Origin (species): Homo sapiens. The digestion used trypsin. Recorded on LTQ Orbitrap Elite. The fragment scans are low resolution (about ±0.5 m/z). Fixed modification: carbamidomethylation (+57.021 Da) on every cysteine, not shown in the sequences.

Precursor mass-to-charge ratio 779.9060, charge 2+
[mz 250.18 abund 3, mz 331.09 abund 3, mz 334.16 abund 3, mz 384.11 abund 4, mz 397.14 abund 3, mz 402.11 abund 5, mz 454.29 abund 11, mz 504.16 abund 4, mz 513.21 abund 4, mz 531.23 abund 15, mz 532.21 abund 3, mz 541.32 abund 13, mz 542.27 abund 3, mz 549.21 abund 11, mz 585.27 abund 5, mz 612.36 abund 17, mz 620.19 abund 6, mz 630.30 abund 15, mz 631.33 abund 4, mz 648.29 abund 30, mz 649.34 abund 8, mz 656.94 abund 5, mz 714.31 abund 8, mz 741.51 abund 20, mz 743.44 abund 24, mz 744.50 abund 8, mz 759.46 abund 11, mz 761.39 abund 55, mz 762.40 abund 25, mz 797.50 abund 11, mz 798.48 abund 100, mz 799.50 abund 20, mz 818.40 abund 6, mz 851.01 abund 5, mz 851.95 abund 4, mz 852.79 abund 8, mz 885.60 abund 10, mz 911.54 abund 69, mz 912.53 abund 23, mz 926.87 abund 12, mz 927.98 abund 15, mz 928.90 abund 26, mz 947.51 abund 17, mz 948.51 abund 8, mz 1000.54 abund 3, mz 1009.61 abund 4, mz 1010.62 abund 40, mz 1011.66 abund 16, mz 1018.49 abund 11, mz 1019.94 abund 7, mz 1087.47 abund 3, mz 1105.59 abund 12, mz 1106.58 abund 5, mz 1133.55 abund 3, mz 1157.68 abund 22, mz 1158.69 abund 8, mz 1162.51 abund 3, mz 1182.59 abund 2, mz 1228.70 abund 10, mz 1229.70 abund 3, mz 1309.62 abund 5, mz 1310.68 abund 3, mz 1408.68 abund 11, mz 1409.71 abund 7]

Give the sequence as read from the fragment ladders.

Precursor (2+) at m/z 779.9060: neutral mass 1557.797 Da.

From the C-terminus, the y series, with water plus one proton (19.018) as its origin:
y2 250.18: +231.16 = a gap, perhaps A + C(+57.02)
y3 397.14: +146.96 = F
y4 454.29: +57.15 = G
y5 541.32: +87.03 = S
y6 612.36: +71.04 = A
y7 741.51: +129.15 = E
y8 798.48: +56.97 = G
y9 911.54: +113.06 = L/I
y10 1010.62: +99.08 = V
y11 1157.68: +147.06 = F
y12 1228.70: +71.02 = A
From: last y ion; to: whole peptide (MH+); difference: 330.10 = an unresolved gap

b-ion series, N-terminus onward, starting at 1.007 (a proton):
b? 331.09: +330.08 = an unresolved gap
b? 402.11: +71.02 = A
b? 549.21: +147.10 = F
b? 648.29: +99.08 = V
b? 761.39: +113.10 = L/I
b? 818.40: +57.01 = G
b? 947.51: +129.11 = E
b? 1018.49: +70.98 = A
b? 1105.59: +87.10 = S
b? 1162.51: +56.92 = G
b? 1309.62: +147.11 = F
b? 1408.68: +99.06 = V
Beyond the last b ion, up to the whole peptide (MH+, less water): 132.11 = an unresolved gap

The steps fix <330.08>AFVLGEASGFV<132.11>, where a mass stands for residues that they leave open. Leu and Ile weigh the same, so both are written L.

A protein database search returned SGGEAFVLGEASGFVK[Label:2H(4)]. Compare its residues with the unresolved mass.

- SGGE: calculated 330.118, observed 330.08
- K[Label:2H(4)]: calculated 132.120, observed 132.11
Whole peptide: calculated 1557.798 Da, measured 1557.797.

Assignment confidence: high, 99%
Fragment ions: 250.18 = y2; 397.14 = y3; 454.29 = y4; 541.32 = y5; 612.36 = y6; 741.51 = y7; 798.48 = y8; 911.54 = y9; 1010.62 = y10; 1157.68 = y11; 1228.70 = y12; 331.09 = b4; 402.11 = b5; 549.21 = b6; 648.29 = b7; 761.39 = b8; 818.40 = b9; 947.51 = b10; 1018.49 = b11; 1105.59 = b12; 1162.51 = b13; 1309.62 = b14; 1408.68 = b15; 384.11 = b5-H2O; 531.23 = b6-H2O; 630.30 = b7-H2O; 743.44 = b8-H2O; 1000.54 = b11-H2O; 1087.47 = b12-H2O; 542.27 = y5 M+1; 649.34 = b7 M+1; 744.50 = b8-H2O M+1; 762.40 = b8 M+1; 799.50 = y8 M+1; 912.53 = y9 M+1; 948.51 = b10 M+1; 1011.66 = y10 M+1; 1106.58 = b12 M+1; 1158.69 = y11 M+1; 1229.70 = y12 M+1; 1310.68 = b14 M+1; 1409.71 = b15 M+1